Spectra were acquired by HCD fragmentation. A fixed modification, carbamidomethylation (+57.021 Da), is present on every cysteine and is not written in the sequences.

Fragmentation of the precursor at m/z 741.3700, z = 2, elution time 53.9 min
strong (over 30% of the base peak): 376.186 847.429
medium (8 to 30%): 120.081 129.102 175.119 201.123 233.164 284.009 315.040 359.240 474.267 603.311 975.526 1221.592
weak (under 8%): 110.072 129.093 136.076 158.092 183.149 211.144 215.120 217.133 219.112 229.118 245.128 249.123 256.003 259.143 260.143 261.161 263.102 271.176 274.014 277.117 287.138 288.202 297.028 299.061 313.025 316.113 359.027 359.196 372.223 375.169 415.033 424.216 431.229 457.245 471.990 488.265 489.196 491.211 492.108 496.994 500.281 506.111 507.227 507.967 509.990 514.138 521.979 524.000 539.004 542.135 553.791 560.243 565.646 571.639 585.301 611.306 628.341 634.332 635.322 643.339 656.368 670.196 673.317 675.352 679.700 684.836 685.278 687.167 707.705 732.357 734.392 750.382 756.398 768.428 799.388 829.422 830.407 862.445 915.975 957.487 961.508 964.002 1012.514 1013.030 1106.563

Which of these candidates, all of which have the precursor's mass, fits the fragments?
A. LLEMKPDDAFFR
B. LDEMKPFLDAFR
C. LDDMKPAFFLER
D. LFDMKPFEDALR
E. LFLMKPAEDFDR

LFDMKPFEDALR, listed as D. b and y ions with a match: 2 for A, 4 for B, 3 for C, 19 for D and 5 for E.

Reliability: good, 90%
Interpreted peaks: imm F (120.081), y1-NH3 (158.092), y1 (175.119), int(PF-CO) (217.133), a2 (233.164), int(PF) (245.128), int(FE-CO) (249.123), int(MK) (260.143), b2 (261.161), int(FD) (263.102), y2-NH3 (271.176), int(FE) (277.117), y2 (288.202), int(EDA) (316.113), y3 (359.240), int(DMK) (375.169), b3 (376.186), y7++ (424.216), y4-NH3 (457.245), y4 (474.267), y8++ (488.265), int(PFED) (489.196), b4 (507.227), y9++ (553.791), y5-H2O (585.301), y5 (603.311), y10++ (611.306), b5 (635.322), int(PFEDAL) (673.317), y11++ (684.836), y6 (750.382), y7-H2O (829.422), y7-NH3 (830.407), y7 (847.429), y8 (975.526), y9 (1106.563), y10 (1221.592)